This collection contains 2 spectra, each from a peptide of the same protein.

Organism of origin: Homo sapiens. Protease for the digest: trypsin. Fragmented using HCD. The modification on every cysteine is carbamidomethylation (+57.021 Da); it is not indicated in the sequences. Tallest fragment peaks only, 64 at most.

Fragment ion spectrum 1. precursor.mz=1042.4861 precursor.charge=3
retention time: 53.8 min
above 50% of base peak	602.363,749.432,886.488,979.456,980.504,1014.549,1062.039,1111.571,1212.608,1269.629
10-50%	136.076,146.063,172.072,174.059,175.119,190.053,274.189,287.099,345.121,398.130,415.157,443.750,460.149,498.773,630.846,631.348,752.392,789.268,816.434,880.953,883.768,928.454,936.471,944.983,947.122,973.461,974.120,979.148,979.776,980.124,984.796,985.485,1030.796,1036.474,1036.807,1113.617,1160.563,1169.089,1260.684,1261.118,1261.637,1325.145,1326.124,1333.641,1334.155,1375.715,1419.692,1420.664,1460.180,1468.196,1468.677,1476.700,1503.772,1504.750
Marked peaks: 175.119 y1+ +R | 274.189 y2+ +V | 602.363 y5+ +SQI | 749.432 y6+ +F | 886.488 y7+ +H | 443.750 y7++ | 1014.549 y8+ +Q | 1113.617 y9+ +V | 1260.684 y10+ +F | 630.846 y10++ | 1375.715 y11+ +D | 1503.772 y12+ +Q | 752.392 y12++ | 816.434 y13++ +K | 880.953 y14++ +E | 944.983 y15++ +Q | 980.504 y16++ +A | 1062.039 y17++ +Y | 1111.571 y18++ +V | 1169.089 y19++ +D | 1212.608 y20++ +S | 1269.629 y21++ +N | 1333.641 y22++ +Q | 1419.692 y24++ +GD | 1476.700 y25++ +N | 984.796 y25+++ | 174.059 b1+ +[Acetyl]-M | 345.121 b3+ +NG | 460.149 b4+ +D | 498.773 y8-H2O++ | 936.471 y15-NH3++ | 1160.563 y19-NH3++ | 1261.118 y21-NH3++ | 1325.145 y22-NH3++ | 1468.196 y25-NH3++ | 146.063 a1+ | 1036.474 prec-H2O+++ | 1036.807 prec-NH3+++ | 172.072 int NG | 287.099 int NGD | 415.157 int NGDQ | 136.076 imm(Y) | 631.348 y10++ isotope
Best hit: [Acetyl]-MNGDQNSDVYAQEKQDFVQHFSQIVR, almost certain

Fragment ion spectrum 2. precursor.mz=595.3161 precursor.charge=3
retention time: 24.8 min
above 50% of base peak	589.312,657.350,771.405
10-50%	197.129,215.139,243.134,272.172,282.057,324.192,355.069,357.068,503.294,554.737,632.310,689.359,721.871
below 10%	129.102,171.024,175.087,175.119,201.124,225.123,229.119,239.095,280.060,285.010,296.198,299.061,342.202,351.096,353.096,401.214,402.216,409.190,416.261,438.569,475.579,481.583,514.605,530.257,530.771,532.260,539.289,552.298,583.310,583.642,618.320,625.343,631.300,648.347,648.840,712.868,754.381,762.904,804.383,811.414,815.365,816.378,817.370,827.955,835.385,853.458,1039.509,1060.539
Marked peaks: 175.119 y1+ +R | 416.261 y3+ +LQ | 503.294 y4+ +S | 618.320 y5+ +D | 689.359 y6+ +A | 804.383 y7+ +D | 1060.539 y9+ +KQ | 530.771 y9++ | 657.350 y11++ +PR | 721.871 y12++ +E | 481.583 y12+++ | 771.405 y13++ +V | 514.605 y13+++ | 827.955 y14++ +L | 552.298 y14+++ | 243.134 b2+ +EL | 342.202 b3+ +V | 648.347 y11-H2O++ | 648.840 y11-NH3++ | 712.868 y12-H2O++ | 225.123 b2-H2O+ | 324.192 b3-H2O+ | 539.289 b9-H2O++ | 215.139 a2+ | 589.312 prec-H2O+++ | 201.124 int SL | 229.119 int VE | 625.343 int PRKQD
Best hit: ELVEPRKQDADSLQR, almost certain

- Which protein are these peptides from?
  Farnesyl pyrophosphate synthase (FDPS, P14324).

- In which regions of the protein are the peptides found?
  MNGDQNSDVYAQEKQDFVQHFSQIVR (67-92), ELVEPRKQDADSLQR (136-150).

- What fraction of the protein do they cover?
  The coverage comes to 41 of 419 residues, or 10%.